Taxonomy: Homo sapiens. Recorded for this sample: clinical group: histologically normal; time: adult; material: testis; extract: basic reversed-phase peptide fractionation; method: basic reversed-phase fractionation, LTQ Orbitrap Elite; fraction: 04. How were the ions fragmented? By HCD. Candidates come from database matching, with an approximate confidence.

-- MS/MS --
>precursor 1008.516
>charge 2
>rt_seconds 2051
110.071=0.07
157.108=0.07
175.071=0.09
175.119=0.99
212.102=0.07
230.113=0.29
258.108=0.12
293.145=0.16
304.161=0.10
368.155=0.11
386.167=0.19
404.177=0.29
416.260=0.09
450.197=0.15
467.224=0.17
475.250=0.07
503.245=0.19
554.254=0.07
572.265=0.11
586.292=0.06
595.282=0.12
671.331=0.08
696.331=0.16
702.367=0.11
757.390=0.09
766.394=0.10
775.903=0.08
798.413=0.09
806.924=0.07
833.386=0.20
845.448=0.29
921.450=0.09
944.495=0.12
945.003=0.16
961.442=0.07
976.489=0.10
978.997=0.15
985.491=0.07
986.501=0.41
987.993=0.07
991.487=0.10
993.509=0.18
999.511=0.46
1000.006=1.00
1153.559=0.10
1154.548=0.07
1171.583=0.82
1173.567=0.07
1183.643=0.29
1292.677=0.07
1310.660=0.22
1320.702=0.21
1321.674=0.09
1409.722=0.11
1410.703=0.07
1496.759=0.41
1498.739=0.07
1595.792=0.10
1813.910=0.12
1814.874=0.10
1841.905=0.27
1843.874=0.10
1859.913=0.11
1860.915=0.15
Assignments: 175.119 (y1 +R), 304.161 (y2 +E), 467.224 (y3 +Y), 595.282 (y4 +Q), 696.331 (y5 +T), 833.386 (y6 +H), 961.442 (y7 +Q), 1171.583 (y9 +PL), 586.292 (y9^2), 757.390 (y12^2 +SVR), 806.924 (y13^2 +V), 175.071 (b2 +SS), 404.177 (b4 +TQ), 503.245 (b5 +V), 845.448 (b8 +SVR), 1183.643 (b11 +PLQ), 1320.702 (b12 +H), 1841.905 (b16), 921.450 (b16^2), 157.108 (y1-H2O), 450.197 (y3-NH3), 1153.559 (y9-H2O), 1154.548 (y9-NH3), 1310.660 (y10-NH3), 1409.722 (y11-NH3), 1496.759 (y12-NH3), 798.413 (y13-NH3^2), 258.108 (b3-H2O), 386.167 (b4-H2O), 572.265 (b6-H2O), 671.331 (b7-H2O), 702.367 (b13-H2O^2), 766.394 (b14-H2O^2), 475.250 (a5), 1813.910 (a16), 999.511 (precursor-H2O^2), 1000.006 (precursor-NH3^2), 212.102 (internal-TQ-H2O), 230.113 (internal-TQ), 110.071 (immonium H)
Likeliest peptide: SSTQVSVRPLQHTQYER
Estimated probability: 99%
Mods: none
Chemical formula: C85H138N28O29
Protein match: Dolichyl-diphosphooligosaccharide--protein glycosyltransferase 48 kDa subunit (DDOST, P39656)
Residues: 404-420
Taxon: Homo sapiens